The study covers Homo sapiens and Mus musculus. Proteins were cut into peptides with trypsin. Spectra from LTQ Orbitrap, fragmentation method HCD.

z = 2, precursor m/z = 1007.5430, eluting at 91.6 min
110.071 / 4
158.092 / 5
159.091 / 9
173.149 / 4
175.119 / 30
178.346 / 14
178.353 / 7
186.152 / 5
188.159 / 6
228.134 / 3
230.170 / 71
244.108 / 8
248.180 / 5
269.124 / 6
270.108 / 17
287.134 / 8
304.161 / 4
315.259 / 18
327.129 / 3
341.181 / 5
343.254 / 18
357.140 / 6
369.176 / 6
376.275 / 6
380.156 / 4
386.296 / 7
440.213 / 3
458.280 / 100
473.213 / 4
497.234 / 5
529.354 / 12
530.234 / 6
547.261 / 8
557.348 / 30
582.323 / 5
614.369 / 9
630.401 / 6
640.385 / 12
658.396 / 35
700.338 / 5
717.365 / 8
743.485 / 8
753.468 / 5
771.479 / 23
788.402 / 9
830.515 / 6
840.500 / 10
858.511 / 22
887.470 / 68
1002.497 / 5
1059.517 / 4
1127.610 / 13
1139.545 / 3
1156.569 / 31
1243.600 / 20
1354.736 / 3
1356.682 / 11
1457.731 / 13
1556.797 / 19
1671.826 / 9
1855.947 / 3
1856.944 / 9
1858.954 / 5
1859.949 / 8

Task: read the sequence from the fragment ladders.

Since the precursor at m/z 1007.5430 has charge 2+, its neutral mass is 2013.071 Da.

Series: y; read from: C-terminus; start: water plus a proton (19.018):
y1 175.119: +156.101 = R
y2 304.161: +129.042 = E
y4 547.261: +243.100 = maybe D + Q, or E + N, or G + W; order not shown
y6 717.365: +170.104 = maybe A + V, or G + L/I; order not shown
y7 788.402: +71.037 = A
y8 887.470: +99.068 = V
y9 1002.497: +115.027 = D
y10 1059.517: +57.020 = G
y11 1156.569: +97.052 = P
y12 1243.600: +87.031 = S
y13 1356.682: +113.082 = L/I
y14 1457.731: +101.049 = T
y15 1556.797: +99.066 = V
y16 1671.826: +115.029 = D
From the last y ion to the whole peptide (MH+): 342.25 = L/I with the terminal +229.16

b-ion ladder, read starting at the N-terminus, from a single proton (1.007):
b1 343.254: +342.247 = L/I with the terminal +229.16
b2 458.280: +115.026 = D
b3 557.348: +99.068 = V
b4 658.396: +101.048 = T
b5 771.479: +113.083 = L/I
b6 858.511: +87.032 = S
b? 1127.610: +269.099 = an unassigned stretch
b? 1354.736: +227.126 = maybe A + R, or L/I + N, or Q + V; order not shown

The complement of y 717.365 lies 57.02 from b 1354.736: G
The complement of y 547.261 lies 113.09 from b 1354.736: L/I

From these steps alone: [TMT6plex]-LDVTLSPGDVAGL(243.100 Da)ER. L = Leu or Ile.

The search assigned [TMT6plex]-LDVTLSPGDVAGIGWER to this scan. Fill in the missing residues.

243.100: GW, 243.101 by calculation
Its calculated mass is 2013.073 Da, and the precursor gives 2013.071.

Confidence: confident
Peak annotations: 158.092 -> y1-NH3+, 159.091 -> imm W, 175.119 -> y1+, 228.134 -> int(VAG), 230.170 -> tag ion, 244.108 -> int(GW), 270.108 -> int(PGD), 287.134 -> y2-NH3+, 304.161 -> y2+, 315.259 -> a1+, 343.254 -> b1+, 357.140 -> int(SPGD), 369.176 -> int(PGDV), 440.213 -> int(PGDVA), 458.280 -> b2+, 473.213 -> y3-NH3+, 497.234 -> int(PGDVAG), 529.354 -> a3+, 530.234 -> y4-NH3+, 547.261 -> y4+, 557.348 -> b3+, 630.401 -> a4+, 640.385 -> b4-H2O+, 658.396 -> b4+, 700.338 -> y6-NH3+, 717.365 -> y6+, 743.485 -> a5+, 753.468 -> b5-H2O+, 771.479 -> b5+, 788.402 -> y7+, 830.515 -> a6+, 840.500 -> b6-H2O+, 858.511 -> b6+, 887.470 -> y8+, 1002.497 -> y9+, 1059.517 -> y10+, 1127.610 -> b9+, 1139.545 -> y11-NH3+, 1156.569 -> y11+, 1243.600 -> y12+, 1354.736 -> b12+, 1356.682 -> y13+, 1457.731 -> y14+, 1556.797 -> y15+, 1671.826 -> y16+